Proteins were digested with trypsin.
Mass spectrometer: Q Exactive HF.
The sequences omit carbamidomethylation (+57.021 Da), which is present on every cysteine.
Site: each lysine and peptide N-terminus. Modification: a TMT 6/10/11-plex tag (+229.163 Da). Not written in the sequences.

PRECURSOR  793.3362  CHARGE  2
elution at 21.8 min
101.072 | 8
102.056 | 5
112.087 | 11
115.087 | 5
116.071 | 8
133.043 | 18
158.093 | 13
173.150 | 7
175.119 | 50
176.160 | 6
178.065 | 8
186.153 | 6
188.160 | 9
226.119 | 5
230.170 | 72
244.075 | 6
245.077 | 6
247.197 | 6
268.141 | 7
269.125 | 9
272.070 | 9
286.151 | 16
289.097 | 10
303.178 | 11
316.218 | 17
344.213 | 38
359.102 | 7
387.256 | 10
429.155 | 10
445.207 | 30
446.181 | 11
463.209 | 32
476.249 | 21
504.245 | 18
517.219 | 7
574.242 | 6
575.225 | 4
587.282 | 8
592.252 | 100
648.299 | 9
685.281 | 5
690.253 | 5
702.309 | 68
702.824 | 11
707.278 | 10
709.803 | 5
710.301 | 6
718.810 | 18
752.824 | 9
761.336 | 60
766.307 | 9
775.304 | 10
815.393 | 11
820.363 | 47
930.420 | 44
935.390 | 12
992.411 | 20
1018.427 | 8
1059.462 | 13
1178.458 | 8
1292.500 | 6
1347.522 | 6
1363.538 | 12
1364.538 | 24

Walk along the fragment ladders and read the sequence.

Precursor: m/z 793.3362; charge: 2+; neutral mass: 1584.658 Da.

y series, C-terminal end first, starting from the mass of water plus a proton (19.018):
y1 175.119: +156.101 = R
y2 303.178: +128.059 = Q
y3 463.209: +160.031 = C(+57.02)
y4 592.252: +129.043 = E
y5 707.278: +115.026 = D
y6 820.363: +113.085 = L/I
y7 935.390: +115.027 = D
Taking the last y ion from MH+ leaves 650.28 = a stretch of undetermined residues

In the b series, reading runs from the N-terminus and begins at a proton (1.007):
b1 344.213: +343.206 = N with the terminal +229.16
b2 504.245: +160.032 = C(+57.02)
b4 766.307: +262.062 = a mass that would fit D + M(+15.99), or M + M

Between the cleavages of b 504.245 and y 935.390, by the precursor mass: 147.04 = M(+15.99)

The peptide that matches is NCM(ox)DIDECQR, with a calculated mass of 1584.653 Da. The masses do not tell L from I, so that choice is not read from the ladders.

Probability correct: 99%
What each peak is:
101.072,immonium Q
102.056,immonium E
112.087,immonium R-NH3
133.043,immonium C(cam)
158.093,y1-NH3
175.119,y1
230.170,tag ion
286.151,y2-NH3
303.178,y2
316.218,a1
344.213,b1
446.181,y3-NH3
463.209,y3
476.249,a2
504.245,b2
574.242,y4-H2O
575.225,y4-NH3
587.282,b3-CH4SO
592.252,y4
690.253,y5-NH3
702.309,b4-CH4SO
707.278,y5
761.336,prec-CH4SO++
766.307,b4
815.393,b5-CH4SO
820.363,y6
930.420,b6-CH4SO
935.390,y7
1018.427,y8-CH4SO
1059.462,b7-CH4SO
1178.458,y9-CH4SO